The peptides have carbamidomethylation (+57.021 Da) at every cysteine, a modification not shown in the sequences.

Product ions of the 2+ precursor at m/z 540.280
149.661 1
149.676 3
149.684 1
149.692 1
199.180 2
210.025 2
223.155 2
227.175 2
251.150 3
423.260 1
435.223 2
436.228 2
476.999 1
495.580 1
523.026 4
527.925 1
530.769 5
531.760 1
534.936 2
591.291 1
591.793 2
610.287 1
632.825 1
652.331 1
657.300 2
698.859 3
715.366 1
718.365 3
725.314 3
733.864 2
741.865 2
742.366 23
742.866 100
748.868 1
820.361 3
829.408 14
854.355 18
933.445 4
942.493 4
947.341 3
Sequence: HINYEYIK
ID confidence: very high
Theoretical neutral mass: 1078.5447 Da | Cleavages seen: 6 of 7 | Precursor neutral mass: 1078.545 Da | Cleavage: one end was not made by the enzyme | Stretches of unproven order: Y4-E5
Identified fragments:
149.661 1 unassigned
149.676 3 unassigned
149.684 1 unassigned
149.692 1 unassigned
199.180 2 unassigned
210.025 2 unassigned
223.155 2 a2
227.175 2 unassigned
251.150 3 b2
423.260 1 y3
435.223 2 unassigned
436.228 2 unassigned
476.999 1 unassigned
495.580 1 unassigned
523.026 4 unassigned
527.925 1 unassigned
530.769 5 unassigned
531.760 1 unassigned
534.936 2 unassigned
591.291 1 unassigned
591.793 2 unassigned
610.287 1 unassigned
632.825 1 unassigned
652.331 1 unassigned
657.300 2 b5
698.859 3 unassigned
715.366 1 y5
718.365 3 unassigned
725.314 3 unassigned
733.864 2 unassigned
741.865 2 unassigned
742.366 23 unassigned
742.866 100 unassigned
748.868 1 unassigned
820.361 3 b6
829.408 14 y6
854.355 18 unassigned
933.445 4 b7
942.493 4 y7
947.341 3 unassigned

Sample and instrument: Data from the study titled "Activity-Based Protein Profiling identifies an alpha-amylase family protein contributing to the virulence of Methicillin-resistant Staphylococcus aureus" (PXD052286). The sample was taken from Staphylococcus aureus. The sample: strain: USA300 JE2; material: cells; medium: tryptic soy agar with 100 mM MgCl2; time: 24 h growth; extract: streptavidin enrichment of probe-labelled proteins. The protease here was trypsin. Instrument: LTQ Orbitrap (fragmentation by CID).